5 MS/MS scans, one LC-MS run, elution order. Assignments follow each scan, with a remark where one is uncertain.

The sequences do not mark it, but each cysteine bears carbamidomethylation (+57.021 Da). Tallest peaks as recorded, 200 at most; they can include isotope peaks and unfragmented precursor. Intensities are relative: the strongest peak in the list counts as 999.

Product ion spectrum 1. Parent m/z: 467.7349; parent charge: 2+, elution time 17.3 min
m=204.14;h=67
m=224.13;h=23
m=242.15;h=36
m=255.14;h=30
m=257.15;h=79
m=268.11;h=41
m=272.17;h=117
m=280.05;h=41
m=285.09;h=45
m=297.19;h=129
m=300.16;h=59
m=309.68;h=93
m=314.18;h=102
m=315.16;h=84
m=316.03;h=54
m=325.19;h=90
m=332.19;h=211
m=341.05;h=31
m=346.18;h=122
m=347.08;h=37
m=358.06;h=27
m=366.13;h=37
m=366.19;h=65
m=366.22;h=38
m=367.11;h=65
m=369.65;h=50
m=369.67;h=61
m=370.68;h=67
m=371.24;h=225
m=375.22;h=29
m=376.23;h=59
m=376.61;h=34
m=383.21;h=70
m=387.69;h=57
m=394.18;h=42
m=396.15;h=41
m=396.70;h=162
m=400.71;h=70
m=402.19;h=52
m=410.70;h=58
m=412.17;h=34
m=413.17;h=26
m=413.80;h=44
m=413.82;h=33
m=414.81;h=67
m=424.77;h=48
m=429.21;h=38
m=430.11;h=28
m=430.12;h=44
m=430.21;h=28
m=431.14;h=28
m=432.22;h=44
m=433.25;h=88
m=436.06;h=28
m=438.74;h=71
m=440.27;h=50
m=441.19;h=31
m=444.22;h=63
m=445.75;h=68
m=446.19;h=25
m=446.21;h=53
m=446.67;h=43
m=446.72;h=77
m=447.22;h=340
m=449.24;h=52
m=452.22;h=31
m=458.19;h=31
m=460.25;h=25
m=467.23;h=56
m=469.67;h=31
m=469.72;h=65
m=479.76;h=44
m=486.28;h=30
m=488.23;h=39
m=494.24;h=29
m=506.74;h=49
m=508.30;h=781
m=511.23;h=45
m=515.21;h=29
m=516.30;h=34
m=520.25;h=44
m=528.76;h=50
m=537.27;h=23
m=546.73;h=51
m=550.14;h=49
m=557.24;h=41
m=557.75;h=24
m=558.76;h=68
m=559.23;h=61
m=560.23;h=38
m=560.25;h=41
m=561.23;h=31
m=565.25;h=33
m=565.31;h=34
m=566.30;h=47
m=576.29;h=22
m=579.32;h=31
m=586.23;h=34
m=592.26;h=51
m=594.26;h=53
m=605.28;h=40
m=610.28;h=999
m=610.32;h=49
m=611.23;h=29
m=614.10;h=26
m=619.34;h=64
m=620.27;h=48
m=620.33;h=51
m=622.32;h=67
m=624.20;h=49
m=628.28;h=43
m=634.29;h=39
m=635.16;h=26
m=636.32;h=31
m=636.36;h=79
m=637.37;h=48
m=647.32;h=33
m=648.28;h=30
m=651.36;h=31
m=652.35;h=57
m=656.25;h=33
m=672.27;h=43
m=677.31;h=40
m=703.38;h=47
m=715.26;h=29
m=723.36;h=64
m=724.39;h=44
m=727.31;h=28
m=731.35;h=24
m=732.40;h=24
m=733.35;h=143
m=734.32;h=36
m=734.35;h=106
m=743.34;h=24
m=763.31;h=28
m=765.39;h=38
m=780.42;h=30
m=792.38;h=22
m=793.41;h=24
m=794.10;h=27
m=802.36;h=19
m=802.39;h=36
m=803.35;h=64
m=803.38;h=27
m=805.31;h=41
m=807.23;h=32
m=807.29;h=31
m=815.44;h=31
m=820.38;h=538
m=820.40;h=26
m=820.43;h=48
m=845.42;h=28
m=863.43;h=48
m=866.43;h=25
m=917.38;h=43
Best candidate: AAS[Dehydrated]LYDQGK
Posterior probability: 90%
Other possibilities: nothing close
Theoretical neutral mass: 933.4556 Da; Taxon: Caulobacter vibrioides
Marked peaks: y5 (610.28); y4 (447.22); y3 (332.19); y7²⁺ (396.70); a4 (297.19); int S[Dehydrated]LY (346.18); b4 (325.19); y3-NH3 (315.16); y2 (204.14); y6 (723.36); y7-H2O²⁺ (387.69); y8 (863.43); y8²⁺ (432.22); y4-H2O (429.21); y8-H2O (845.42)

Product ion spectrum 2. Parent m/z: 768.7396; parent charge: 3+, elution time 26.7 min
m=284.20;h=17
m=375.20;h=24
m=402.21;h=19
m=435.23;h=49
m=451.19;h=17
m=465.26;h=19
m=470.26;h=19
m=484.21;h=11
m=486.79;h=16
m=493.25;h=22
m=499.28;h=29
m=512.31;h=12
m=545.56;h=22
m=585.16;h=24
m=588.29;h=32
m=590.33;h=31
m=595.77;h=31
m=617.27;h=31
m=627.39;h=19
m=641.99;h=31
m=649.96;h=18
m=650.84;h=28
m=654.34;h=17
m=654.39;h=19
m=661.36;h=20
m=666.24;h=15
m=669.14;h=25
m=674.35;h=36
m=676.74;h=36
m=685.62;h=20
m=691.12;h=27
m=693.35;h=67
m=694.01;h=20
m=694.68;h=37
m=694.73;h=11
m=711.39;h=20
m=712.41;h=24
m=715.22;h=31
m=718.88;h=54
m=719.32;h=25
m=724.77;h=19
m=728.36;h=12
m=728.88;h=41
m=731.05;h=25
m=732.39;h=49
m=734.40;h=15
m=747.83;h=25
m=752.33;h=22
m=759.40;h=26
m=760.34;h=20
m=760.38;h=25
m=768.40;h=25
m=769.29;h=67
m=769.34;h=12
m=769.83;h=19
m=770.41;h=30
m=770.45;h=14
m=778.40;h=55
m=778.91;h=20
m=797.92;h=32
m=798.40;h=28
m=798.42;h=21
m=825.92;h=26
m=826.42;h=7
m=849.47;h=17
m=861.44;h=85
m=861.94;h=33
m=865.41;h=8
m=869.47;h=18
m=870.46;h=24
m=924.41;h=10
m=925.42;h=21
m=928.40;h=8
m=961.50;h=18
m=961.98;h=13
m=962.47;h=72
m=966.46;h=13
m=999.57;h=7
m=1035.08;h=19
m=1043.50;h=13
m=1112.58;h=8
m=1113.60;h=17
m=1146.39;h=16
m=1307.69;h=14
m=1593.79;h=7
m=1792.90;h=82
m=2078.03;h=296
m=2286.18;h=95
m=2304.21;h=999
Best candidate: LIGVEAAGHGVSTDKHAASLTGGR
Posterior probability: 99%
Other possibilities: nothing close
Theoretical neutral mass: 2303.1982 Da; Taxon: Caulobacter vibrioides
Marked peaks: precursor (2304.21); y22 (2078.03); y18²⁺ (861.44); y19 (1792.90); y22³⁺ (693.35); b16-NH3²⁺ (778.40); y9²⁺ (435.23); y8 (732.39); y15²⁺ (728.88); y18²⁺ 13C (861.94); y6 (590.33); y10²⁺ (499.28); y13²⁺ (650.84); y17²⁺ (825.92); y23³⁺ (731.05); b8 (711.39); y7 (661.36); b16-NH3²⁺ 13C (778.91); b7 (654.39); y9 (869.47); b3 (284.20); b14²⁺ (654.34); b5 (512.31); y11 (1112.58); y16 (1593.79)

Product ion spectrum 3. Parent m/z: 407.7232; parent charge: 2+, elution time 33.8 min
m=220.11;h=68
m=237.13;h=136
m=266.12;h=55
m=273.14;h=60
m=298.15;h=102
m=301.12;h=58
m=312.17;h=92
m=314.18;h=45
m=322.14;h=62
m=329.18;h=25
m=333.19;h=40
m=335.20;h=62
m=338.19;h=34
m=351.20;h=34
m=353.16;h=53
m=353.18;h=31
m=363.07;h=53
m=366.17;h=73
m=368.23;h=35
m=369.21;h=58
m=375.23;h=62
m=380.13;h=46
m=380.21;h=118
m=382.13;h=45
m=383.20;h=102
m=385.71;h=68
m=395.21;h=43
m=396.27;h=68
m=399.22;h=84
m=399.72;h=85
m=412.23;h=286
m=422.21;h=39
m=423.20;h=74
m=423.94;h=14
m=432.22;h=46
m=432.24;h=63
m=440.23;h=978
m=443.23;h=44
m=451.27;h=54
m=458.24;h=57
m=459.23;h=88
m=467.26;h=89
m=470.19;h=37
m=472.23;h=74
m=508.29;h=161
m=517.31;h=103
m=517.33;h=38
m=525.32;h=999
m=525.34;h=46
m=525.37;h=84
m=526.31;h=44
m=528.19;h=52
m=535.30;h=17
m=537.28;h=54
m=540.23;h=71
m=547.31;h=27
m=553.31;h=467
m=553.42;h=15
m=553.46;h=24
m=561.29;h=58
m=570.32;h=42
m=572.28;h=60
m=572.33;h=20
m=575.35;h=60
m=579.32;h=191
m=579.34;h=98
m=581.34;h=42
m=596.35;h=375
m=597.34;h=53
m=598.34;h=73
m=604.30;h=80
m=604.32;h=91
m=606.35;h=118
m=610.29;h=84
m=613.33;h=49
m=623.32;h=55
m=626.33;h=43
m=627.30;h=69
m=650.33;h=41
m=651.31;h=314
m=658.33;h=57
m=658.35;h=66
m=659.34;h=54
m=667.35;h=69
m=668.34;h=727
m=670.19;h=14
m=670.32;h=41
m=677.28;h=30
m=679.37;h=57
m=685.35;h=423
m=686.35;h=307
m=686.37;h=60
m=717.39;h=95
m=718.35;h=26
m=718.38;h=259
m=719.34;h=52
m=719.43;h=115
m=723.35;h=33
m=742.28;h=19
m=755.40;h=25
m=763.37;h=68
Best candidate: RPEGLDK
Posterior probability: 99%
Other possibilities: nothing close
Theoretical neutral mass: 813.4345 Da; Taxon: Caulobacter vibrioides
Marked peaks: a5 (525.32); b4 (440.23); b6 (668.34); b5 (553.31); b6-NH3 (651.31); b2-NH3 (237.13); b3 (383.20); precursor-NH3²⁺ 13C (399.72); precursor-NH3²⁺ (399.22); b4-NH3 (423.20); b3-NH3 (366.17); y6 (658.35); y4 (432.24); y3 (375.23); y5 (561.29); b6-H2O (650.33); b4-H2O (422.21); b5-H2O (535.30)

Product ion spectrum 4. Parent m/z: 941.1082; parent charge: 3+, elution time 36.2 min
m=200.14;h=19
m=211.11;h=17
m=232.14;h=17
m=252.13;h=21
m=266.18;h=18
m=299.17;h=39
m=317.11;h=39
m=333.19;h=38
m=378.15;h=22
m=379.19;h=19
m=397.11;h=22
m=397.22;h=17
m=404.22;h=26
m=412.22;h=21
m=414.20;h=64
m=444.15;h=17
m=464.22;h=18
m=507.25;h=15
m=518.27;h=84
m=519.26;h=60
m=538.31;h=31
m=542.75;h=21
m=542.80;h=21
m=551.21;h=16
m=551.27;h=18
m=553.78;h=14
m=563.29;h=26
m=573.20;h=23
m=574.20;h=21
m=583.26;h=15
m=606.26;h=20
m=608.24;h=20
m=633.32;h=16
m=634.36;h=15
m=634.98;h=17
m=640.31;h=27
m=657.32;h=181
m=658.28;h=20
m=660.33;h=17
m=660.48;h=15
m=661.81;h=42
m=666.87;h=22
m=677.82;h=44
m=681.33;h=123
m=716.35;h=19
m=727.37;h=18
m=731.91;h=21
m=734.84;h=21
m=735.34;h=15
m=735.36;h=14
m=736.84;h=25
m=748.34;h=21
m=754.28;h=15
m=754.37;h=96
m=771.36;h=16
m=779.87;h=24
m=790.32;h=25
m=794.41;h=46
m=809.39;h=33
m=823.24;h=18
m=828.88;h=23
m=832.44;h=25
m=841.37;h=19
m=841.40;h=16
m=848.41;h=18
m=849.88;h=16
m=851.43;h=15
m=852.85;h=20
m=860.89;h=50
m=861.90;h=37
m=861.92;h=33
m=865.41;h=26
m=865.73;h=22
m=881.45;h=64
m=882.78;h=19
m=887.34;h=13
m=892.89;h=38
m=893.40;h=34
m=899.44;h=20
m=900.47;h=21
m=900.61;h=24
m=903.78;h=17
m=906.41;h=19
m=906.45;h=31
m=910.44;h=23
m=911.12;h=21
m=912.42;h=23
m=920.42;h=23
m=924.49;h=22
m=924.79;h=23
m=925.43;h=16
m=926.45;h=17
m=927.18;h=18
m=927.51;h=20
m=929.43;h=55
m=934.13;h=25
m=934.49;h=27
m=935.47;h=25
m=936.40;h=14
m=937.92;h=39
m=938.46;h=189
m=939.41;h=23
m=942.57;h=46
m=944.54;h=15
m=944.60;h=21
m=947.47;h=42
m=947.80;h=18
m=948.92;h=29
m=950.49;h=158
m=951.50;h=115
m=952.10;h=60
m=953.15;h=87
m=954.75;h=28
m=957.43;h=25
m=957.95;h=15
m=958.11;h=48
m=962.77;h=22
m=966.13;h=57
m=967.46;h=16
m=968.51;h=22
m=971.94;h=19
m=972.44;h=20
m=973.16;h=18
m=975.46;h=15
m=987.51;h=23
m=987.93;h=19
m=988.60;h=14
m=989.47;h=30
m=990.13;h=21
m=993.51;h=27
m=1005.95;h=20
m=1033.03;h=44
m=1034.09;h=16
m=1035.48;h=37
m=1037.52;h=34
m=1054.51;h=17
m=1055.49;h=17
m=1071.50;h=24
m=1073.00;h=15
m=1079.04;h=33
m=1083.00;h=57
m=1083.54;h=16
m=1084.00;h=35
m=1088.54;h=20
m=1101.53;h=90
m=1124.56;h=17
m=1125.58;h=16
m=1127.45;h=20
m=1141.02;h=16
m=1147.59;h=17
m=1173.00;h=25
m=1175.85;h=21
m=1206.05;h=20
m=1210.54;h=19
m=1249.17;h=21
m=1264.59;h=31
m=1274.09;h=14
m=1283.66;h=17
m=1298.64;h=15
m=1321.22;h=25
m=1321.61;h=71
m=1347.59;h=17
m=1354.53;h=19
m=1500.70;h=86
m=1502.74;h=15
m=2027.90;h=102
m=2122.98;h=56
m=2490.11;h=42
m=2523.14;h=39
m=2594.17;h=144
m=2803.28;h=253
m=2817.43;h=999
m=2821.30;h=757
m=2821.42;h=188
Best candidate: NIADKDPPVSSN[Deamidated]NFGYYGSLYNATGR
Posterior probability: 50%
Other possibilities: NIADKDPPVSSNN[Deamidated]FGYYGSLYNATGR (prob. 45%)
Taxon: Caulobacter vibrioides
Marked peaks (first sequence): precursor (2821.30); y9 (938.46); b6 (657.32); b9 (950.49); y24 (2594.17); y6 (681.33); b9 13C (951.50); b19 (2027.90); b7 (754.37); y10 (1101.53); b14 (1500.70); y5 (518.27); y12 (1321.61); b4 (414.20); y8 (881.45); y5 13C (519.26); y20²⁺ (1083.00); b20-H2O (2122.98); b16²⁺ (860.89); y7 (794.41); y23 (2523.14); b3 (299.17); y3 (333.19); y16²⁺ (892.89); y16²⁺ 13C (893.40); b10 (1037.52); y11 (1264.59); y4 (404.22); y10-NH3²⁺ (542.75); y13²⁺ (734.84); b19-NH3²⁺ (1005.95); a2 (200.14); y10²⁺ (551.27); y2 (232.14); b11 (1124.56); b2-NH3 (211.11); y13²⁺ 13C (735.34); b8 (851.43); y17²⁺ (936.40); b11-H2O²⁺ (553.78)

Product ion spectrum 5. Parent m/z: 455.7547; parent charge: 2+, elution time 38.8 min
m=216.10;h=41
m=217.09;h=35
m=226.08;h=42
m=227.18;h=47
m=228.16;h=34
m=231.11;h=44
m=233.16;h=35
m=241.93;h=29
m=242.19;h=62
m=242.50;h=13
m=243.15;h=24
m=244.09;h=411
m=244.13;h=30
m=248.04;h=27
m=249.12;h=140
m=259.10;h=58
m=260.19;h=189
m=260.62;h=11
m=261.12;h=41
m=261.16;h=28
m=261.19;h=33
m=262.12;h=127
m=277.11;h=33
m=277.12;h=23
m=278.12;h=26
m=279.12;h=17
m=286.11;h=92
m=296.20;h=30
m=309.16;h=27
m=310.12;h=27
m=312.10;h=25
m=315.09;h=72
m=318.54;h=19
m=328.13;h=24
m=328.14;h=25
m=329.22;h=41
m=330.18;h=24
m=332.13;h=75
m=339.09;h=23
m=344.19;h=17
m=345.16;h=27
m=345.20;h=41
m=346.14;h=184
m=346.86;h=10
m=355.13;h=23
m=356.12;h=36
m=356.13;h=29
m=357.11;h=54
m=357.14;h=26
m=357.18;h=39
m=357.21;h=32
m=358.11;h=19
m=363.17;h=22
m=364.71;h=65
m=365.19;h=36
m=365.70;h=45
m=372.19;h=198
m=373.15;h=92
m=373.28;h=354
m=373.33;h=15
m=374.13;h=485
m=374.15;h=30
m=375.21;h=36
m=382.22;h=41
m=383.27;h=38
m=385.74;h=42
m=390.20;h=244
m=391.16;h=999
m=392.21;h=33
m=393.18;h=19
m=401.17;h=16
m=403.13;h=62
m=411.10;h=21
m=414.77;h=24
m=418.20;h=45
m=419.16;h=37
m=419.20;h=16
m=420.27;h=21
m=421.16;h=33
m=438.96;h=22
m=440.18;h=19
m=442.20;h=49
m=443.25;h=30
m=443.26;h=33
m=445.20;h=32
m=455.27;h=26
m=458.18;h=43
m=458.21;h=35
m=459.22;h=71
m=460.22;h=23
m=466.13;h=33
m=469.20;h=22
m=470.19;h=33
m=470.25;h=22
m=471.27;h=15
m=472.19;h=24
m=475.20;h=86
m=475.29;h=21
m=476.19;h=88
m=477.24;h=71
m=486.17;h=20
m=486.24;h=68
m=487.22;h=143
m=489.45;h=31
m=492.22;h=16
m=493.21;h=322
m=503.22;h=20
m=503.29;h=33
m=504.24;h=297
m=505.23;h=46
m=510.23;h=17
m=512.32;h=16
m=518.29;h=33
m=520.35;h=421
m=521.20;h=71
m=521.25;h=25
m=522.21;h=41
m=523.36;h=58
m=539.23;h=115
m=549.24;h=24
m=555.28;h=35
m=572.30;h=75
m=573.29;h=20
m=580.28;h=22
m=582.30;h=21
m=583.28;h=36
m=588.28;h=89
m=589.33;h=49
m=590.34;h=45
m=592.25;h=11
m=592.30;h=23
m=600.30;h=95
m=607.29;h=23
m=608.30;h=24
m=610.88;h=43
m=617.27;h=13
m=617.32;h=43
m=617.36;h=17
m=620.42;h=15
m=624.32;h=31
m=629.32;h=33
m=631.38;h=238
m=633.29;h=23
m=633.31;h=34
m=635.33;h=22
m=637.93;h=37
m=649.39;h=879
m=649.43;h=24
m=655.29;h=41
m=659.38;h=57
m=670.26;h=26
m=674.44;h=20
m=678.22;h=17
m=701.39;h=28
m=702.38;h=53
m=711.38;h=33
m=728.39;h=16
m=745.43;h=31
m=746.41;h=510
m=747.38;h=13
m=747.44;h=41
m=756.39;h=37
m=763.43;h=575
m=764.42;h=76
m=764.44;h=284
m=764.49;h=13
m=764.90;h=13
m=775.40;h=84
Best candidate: FNEFLLK
Posterior probability: 95%
Other possibilities: nothing close
Theoretical neutral mass: 909.4960 Da; Taxon: Caulobacter vibrioides
Marked peaks: b3 (391.16); y5 (649.39); y6 (763.43); y6-NH3 (746.41); b3-NH3 (374.13); y4 (520.35); int NE (244.09); y3 (373.28); int NEFL (504.24); y6 13C (764.44); int EFL (390.20); y5-H2O (631.38); int EFL-H2O (372.19); y2 (260.19); b2 (262.12); b3-H2O (373.15); b4-NH3 (521.20); y2-H2O (242.19); int LL (227.18); int NE-CO (216.10); b4-NH3 13C (522.21); y6²⁺ (382.22); int EFLL (503.29); y6-H2O (745.43); a3 (363.17); b6-NH3 (747.38)

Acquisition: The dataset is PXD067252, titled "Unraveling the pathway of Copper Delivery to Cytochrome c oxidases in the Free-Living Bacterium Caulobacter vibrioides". The analysed material came from Caulobacter vibrioides NA1000. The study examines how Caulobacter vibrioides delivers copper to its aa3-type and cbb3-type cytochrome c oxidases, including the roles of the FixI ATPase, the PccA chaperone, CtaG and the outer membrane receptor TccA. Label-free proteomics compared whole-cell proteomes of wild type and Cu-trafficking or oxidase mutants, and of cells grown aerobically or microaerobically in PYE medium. Protease used: trypsin. Which instrument? timsTOF Pro.